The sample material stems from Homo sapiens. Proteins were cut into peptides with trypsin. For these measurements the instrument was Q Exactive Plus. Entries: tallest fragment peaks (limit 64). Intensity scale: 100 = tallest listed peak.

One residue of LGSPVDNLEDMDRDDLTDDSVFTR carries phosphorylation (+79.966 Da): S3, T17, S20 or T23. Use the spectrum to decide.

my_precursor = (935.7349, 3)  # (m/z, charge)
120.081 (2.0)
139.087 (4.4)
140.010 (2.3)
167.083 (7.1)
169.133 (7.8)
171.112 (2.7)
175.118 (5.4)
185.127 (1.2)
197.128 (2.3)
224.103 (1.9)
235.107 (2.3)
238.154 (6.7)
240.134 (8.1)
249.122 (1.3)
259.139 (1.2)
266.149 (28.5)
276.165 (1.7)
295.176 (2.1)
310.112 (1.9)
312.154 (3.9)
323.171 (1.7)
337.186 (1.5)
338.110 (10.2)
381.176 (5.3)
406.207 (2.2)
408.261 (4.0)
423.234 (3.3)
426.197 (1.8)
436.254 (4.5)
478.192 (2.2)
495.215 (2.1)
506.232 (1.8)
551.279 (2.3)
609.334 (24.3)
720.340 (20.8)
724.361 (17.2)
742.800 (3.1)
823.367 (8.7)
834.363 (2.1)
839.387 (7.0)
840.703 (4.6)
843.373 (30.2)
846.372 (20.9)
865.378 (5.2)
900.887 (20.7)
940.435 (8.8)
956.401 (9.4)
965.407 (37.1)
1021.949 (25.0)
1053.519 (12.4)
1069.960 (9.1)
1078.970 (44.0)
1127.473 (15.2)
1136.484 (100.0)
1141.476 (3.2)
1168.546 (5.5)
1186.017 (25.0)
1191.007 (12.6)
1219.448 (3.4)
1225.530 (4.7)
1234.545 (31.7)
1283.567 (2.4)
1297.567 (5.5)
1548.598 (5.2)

Placement on S3 fits y16²⁺ at 965.407, y18²⁺ at 1078.970 and y19²⁺ at 1136.484; placement on T17 does not. Evidence: y16²⁺ at 965.407, y18²⁺ at 1078.970 and y19²⁺ at 1136.484. Fits S3. Does not fit S20. Judged by y16²⁺ at 965.407, y18²⁺ at 1078.970 and y19²⁺ at 1136.484, the fit is to S3 and not to T23. Site = S3; peptide = LGS[Phospho]PVDNLEDMDRDDLTDDSVFTR.

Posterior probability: 99%
Identified fragments: 120.081 is immonium F, 169.133 is internal PV-CO, 171.112 is b2, 175.118 is y1, 197.128 is internal PV, 240.134 is b3-H3PO4, 249.122 is internal FT, 259.139 is y2-NH3, 276.165 is y2, 310.112 is a3, 312.154 is internal PVD, 337.186 is b4-H3PO4, 338.110 is b3, 406.207 is y3-NH3, 423.234 is y3, 426.197 is internal PVDN, 436.254 is b5-H3PO4, 551.279 is b6-H3PO4, 609.334 is y5, 720.340 is y12²⁺, 724.361 is y6, 823.367 is y21³⁺, 834.363 is y14-H2O²⁺, 839.387 is y7, 843.373 is y14²⁺, 900.887 is y15²⁺, 940.435 is y8, 956.401 is y16-H2O²⁺, 965.407 is y16²⁺, 1021.949 is y17²⁺, 1053.519 is y9, 1069.960 is y18-H2O²⁺, 1078.970 is y18²⁺, 1127.473 is y19-H2O²⁺, 1136.484 is y19²⁺, 1168.546 is y10, 1186.017 is y20²⁺, 1225.530 is y21-H2O²⁺, 1234.545 is y21²⁺, 1283.567 is y11, 1297.567 is y23-H3PO4²⁺